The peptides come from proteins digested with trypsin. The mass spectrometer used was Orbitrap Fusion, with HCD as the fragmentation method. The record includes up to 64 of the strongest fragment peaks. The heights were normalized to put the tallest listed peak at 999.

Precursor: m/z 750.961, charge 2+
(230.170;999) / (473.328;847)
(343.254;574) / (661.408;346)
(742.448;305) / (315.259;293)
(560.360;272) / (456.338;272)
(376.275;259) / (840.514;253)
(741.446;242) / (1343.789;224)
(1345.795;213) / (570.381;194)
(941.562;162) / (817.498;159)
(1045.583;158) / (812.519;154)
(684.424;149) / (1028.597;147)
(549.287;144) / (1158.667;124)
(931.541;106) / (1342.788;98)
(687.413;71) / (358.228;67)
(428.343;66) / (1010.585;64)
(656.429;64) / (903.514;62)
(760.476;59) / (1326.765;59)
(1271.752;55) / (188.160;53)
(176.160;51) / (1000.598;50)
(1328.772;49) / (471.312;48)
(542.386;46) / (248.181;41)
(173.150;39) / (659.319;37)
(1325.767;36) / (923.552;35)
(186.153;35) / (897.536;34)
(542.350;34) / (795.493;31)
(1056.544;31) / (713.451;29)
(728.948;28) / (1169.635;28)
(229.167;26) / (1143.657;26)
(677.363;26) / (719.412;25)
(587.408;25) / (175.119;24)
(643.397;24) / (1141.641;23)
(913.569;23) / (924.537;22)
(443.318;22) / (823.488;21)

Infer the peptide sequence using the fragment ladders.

At charge 2+, a precursor m/z of 750.961 gives a neutral mass of 1499.907 Da.

y fragments, read from the C-terminus, starting with one water and one proton (19.018):
y1 376.275: +357.257 = K(+229.16)
y2 473.328: +97.053 = P
y3 560.360: +87.032 = S
y4 661.408: +101.048 = T
y5 760.476: +99.068 = V
y6 817.498: +57.022 = G
y7 931.541: +114.043 = N
y8 1045.583: +114.042 = N
y9 1158.667: +113.084 = L/I
MH+ minus the last y ion: 342.25 = L/I with the terminal +229.16

The b series is read from the N-terminus and starts from a proton (1.007):
b1 343.254: +342.247 = L/I with the terminal +229.16
b2 456.338: +113.084 = L/I
b3 570.381: +114.043 = N
b4 684.424: +114.043 = N
b5 741.446: +57.022 = G
b6 840.514: +99.068 = V
b7 941.562: +101.048 = T
b8 1028.597: +87.035 = S
From the final b ion to the full peptide (MH+, water subtracted): 454.31 = tentatively K(+229.16) + P, order unknown

The sequence assigned to this spectrum is (tmt)-LLNNGVTSPK(tmt), and its computed mass is 1499.908 Da. The steps do not tell L from I, so the letters chosen there are not shown by the ladders.

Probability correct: 0.99
Marked peaks:
  230.170 cleaved tag
  315.259 a1
  343.254 b1
  376.275 y1
  428.343 a2
  456.338 b2
  473.328 y2
  542.350 y3-H2O
  542.386 a3
  560.360 y3
  570.381 b3
  643.397 y4-H2O
  656.429 a4
  661.408 y4
  684.424 b4
  713.451 a5
  741.446 b5
  742.448 parent-NH3²⁺
  760.476 y5
  812.519 a6
  817.498 y6
  823.488 b6-NH3
  840.514 b6
  913.569 a7
  923.552 b7-H2O
  924.537 b7-NH3
  931.541 y7
  941.562 b7
  1000.598 a8
  1010.585 b8-H2O
  1028.597 b8
  1045.583 y8
  1141.641 y9-NH3
  1158.667 y9